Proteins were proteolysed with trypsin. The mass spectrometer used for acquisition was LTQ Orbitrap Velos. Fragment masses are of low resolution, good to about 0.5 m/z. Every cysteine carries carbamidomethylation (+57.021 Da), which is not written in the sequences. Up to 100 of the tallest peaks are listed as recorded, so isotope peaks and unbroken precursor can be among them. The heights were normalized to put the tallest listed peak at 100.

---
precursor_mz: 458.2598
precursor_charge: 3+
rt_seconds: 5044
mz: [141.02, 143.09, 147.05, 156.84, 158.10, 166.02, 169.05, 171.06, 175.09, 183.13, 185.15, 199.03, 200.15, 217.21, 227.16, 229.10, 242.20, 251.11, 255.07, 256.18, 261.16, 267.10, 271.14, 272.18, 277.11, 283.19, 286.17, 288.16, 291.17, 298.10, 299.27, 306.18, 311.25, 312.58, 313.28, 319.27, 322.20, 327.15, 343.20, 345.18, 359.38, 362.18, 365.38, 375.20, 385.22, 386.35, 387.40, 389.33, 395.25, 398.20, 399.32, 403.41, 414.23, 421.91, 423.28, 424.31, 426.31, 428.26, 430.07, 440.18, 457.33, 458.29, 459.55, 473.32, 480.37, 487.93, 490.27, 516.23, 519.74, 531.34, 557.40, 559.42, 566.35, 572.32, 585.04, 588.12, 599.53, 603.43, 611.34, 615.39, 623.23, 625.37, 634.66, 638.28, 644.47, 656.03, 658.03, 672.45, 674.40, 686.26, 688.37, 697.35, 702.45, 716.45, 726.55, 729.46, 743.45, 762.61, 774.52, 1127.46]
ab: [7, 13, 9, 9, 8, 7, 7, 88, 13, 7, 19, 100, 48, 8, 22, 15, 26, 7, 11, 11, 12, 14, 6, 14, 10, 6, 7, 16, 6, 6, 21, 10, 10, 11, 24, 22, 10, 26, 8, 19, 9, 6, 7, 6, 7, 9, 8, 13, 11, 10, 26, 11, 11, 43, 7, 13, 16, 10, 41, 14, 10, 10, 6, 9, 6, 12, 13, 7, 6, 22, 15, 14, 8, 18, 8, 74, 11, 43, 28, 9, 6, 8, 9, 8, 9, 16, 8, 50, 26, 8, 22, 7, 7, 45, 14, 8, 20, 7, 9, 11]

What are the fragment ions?
199.03 b2 | 171.06 a2 | 588.12 y10(2+) | 430.07 b8(2+) | 611.34 y5 | 399.32 b4 | 531.34 y9(2+) | 175.09 y1 | 487.93 y8(2+) | 599.53 b6 | 306.18 y5(2+) | 774.52 y6 | 158.10 y1-NH3 | 762.61 b7

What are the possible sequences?
- VVISSIYPHTTR (98%)

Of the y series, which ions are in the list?
y1, y5, y6, y8, y9 and y10.